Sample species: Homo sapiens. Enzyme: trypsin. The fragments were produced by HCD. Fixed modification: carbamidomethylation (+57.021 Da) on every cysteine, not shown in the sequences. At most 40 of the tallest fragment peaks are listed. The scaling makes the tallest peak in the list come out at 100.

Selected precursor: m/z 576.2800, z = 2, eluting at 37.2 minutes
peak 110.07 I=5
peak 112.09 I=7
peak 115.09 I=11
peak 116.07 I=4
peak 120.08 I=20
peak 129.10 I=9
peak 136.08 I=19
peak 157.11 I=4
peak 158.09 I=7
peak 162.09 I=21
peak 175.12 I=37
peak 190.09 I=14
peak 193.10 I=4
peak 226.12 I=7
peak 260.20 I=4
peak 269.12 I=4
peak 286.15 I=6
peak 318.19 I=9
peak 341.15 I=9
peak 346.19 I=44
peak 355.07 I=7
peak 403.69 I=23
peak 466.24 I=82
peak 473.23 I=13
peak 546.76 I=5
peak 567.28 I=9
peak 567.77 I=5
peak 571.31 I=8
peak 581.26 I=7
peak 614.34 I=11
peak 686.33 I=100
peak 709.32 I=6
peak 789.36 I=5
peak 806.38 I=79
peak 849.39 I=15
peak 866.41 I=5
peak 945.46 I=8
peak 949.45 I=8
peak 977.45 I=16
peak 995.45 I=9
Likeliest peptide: [+42.0106]-FRPQDYQR
Conf.: very strong, 99%
Modified residues: acetylation on the N-terminus
Theoretical neutral mass: 1150.5520 Da
Precursor mass error: -5.6 ppm
Explained intensity: 86%
Taxon: Homo sapiens
Observed mass: 1150.545 Da
Order not fixed by the main ion series: none
Matched peaks: 175.12 is y1, 466.24 is y3, 709.32 is y5, 806.38 is y6, 403.69 is y6^2, 190.09 is b1, 346.19 is b2, 286.15 is b4^2, 686.33 is b5, 849.39 is b6, 977.45 is b7, 157.11 is y1-H2O, 158.09 is y1-NH3, 789.36 is y6-NH3, 945.46 is y7-NH3, 473.23 is y7-NH3^2, 162.09 is a1, 318.19 is a2, 949.45 is a7, 567.28 is precursor-H2O^2, 567.77 is precursor-NH3^2, 226.12 is internal PQ, 341.15 is internal PQD, 112.09 is Imm-R-NH3, 120.08 is Imm-F, 136.08 is Imm-Y